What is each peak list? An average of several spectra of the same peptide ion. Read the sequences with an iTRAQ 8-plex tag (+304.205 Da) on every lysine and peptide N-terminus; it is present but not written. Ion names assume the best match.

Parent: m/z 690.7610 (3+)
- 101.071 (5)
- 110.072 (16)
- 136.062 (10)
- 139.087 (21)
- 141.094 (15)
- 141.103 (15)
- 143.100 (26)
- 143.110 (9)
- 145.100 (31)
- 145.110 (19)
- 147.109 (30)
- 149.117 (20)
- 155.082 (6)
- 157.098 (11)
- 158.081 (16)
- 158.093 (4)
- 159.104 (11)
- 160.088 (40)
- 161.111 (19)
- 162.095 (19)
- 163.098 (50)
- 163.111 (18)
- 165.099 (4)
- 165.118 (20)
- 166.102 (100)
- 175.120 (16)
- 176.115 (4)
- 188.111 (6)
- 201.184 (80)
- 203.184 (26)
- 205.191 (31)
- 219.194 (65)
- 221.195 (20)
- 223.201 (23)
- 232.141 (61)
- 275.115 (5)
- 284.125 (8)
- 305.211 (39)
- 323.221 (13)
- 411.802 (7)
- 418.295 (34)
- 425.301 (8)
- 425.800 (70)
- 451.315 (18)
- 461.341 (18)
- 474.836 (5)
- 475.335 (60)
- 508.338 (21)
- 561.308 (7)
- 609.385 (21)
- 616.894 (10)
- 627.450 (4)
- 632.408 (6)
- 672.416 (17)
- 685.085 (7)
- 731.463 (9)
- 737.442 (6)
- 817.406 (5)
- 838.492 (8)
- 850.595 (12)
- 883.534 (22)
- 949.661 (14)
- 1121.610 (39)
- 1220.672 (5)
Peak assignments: 451.315 y1 +K, 508.338 y2 +G, 609.385 y3 +T, 737.442 y4 +Q, 838.492 y5 +T, 1121.610 y8 +PGE, 561.308 y8++, 1220.672 y9 +V, 418.295 b1 +L, 850.595 b2 +K, 425.800 b2++, 949.661 b3 +V, 475.335 b3++, 616.894 b6++ +PGE, 685.085 prec-NH3+++, 284.125 PGE internal, 101.071 imm. Q, 305.211 cleaved tag
Putative peptide: LKVPGETQTGK (0.99)
Modifications: only the fixed ones; Chemical formula: C71[13C]21H160N23[15N]3O26; Monoisotopic mass: 2069.2613 Da; Bonds covered: 8 of 10; Protein match: Chaperone protein DnaJ (dnaJ, P08622); Location: 291-301; Residues whose order the peaks leave open: P4-E6

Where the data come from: The sample originates from Escherichia coli. The fragmentation method was HCD.